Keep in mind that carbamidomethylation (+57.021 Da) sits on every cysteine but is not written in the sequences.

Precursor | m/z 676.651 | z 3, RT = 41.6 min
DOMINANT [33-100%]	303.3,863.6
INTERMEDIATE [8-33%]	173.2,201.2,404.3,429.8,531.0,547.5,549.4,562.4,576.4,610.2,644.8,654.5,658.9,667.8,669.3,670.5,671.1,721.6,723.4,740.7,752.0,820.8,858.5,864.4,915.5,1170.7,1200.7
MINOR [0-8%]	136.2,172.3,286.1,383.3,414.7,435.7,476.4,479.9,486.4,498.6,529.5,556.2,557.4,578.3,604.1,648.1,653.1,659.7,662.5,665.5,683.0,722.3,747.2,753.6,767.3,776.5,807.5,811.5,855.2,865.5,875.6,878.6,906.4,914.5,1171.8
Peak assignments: a_2 = 173.2, b_2 = 201.2, y_2 = 303.3, y_7²⁺ = 429.8, y_8²⁺ = 486.4, b_11²⁺ = 529.5, y_15³⁺ = 547.5, y_4 = 549.4, y_10²⁺ = 557.4, y_16³⁺ or b_17³⁺ = 576.4, y_17³⁺ = 610.2, b_13²⁺ = 654.5, precursor-H2O³⁺ = 671.1, b_14²⁺ = 683.0, y_6 = 721.6, y_13²⁺ = 723.4, b_15²⁺ = 740.7, y_14²⁺ = 752.0, y_15-H2O²⁺ = 811.5, y_15²⁺ = 820.8, y_7 = 858.5, b_17²⁺ = 863.6, y_17²⁺ = 914.5, b_9 = 915.5, b_12 = 1170.7, b_12 isotope = 1171.8
Likeliest peptide: SLTSHGFNAAALHGDMDQR
Certainty: high
Mods: none
Elemental formula: C84H130N28O29S
Calculated mass: 2026.9279 Da
Bond coverage: 11 of 18
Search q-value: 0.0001
Measured neutral mass: 2026.931 Da
Residues the ladder does not order: S1-L2, T3-S4, F7-A9, M16-D17, Q18-R19

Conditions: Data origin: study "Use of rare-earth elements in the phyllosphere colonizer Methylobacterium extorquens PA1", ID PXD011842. The sample derives from Methylorubrum extorquens PA1. Conditions of this sample: strain: PA1; material: bacterial cells. For digestion, trypsin was used. Which instrument and fragmentation? Orbitrap Fusion and HCD. Expect fragment mass errors of up to 0.5 m/z.